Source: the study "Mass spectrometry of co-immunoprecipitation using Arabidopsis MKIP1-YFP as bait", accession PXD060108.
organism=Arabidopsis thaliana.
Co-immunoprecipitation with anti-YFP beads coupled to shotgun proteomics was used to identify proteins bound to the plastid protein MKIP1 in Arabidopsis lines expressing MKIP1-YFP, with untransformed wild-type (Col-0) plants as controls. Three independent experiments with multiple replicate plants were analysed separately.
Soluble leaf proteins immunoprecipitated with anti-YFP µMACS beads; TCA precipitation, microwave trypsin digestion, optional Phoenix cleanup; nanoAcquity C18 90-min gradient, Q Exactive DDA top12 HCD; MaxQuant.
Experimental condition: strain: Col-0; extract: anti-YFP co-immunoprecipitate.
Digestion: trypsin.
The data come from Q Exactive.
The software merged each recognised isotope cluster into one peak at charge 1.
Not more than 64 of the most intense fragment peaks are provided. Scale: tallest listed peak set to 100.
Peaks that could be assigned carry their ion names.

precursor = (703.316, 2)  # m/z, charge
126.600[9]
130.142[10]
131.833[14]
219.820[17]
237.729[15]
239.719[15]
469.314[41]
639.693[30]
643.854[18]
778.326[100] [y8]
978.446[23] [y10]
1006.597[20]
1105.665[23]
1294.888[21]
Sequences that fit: {"NGQQSIASDGSEGR": "tentative"}
Measured neutral mass: 1404.617 Da